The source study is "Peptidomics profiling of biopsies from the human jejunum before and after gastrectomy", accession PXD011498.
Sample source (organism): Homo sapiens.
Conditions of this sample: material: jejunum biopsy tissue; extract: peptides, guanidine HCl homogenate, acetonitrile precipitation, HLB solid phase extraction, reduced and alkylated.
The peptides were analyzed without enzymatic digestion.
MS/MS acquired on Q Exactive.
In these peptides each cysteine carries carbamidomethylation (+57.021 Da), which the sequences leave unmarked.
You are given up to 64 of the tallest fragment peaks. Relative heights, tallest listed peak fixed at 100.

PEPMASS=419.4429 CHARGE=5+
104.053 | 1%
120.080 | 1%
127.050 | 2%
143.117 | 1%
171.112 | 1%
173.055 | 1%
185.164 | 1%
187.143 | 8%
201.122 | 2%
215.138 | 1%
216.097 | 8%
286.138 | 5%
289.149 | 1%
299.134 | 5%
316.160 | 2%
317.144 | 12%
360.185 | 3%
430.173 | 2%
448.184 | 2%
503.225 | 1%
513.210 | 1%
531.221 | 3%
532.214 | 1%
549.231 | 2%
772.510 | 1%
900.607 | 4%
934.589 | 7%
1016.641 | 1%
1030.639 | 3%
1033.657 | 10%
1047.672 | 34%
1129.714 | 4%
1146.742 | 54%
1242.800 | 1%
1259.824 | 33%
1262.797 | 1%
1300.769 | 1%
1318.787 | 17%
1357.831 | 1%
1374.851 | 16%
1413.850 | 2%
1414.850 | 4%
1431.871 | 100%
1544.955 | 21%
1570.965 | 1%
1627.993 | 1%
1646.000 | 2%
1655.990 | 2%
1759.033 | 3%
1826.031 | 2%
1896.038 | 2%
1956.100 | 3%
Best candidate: TNTMTLGDIVFKRISKRI (near certain, 99%)
Precursor mass error: -2.2 ppm; Intensity explained: 85%; Bonds covered: 11 of 17; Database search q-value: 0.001; Source protein: Fatty acid-binding protein, liver (FABP1, P07148); Protein positions: 110-127
Annotation: immonium M = 104.053; immonium F = 120.080; LG-CO internal = 143.117; LG internal = 171.112; GD internal = 173.055; TL-CO internal = 187.143; IS internal = 201.122; TL internal = 215.138; b2 = 216.097; LGD internal = 286.138; a3 = 289.149; b3-H2O = 299.134; b3 = 317.144; b4-H2O = 430.173; b4 = 448.184; b5-H2O = 531.221; b5 = 549.231; y6 = 772.510; y7 = 900.607; y8-NH3 = 1030.639; y8 = 1047.672; y9-NH3 = 1129.714; y9 = 1146.742; y10-NH3 = 1242.800; y10 = 1259.824; y11-NH3 = 1357.831; y11 = 1374.851; y12-H2O = 1413.850; y12-NH3 = 1414.850; y12 = 1431.871; y13 = 1544.955; y14-H2O = 1627.993; y14 = 1646.000; y15-H2O = 1759.033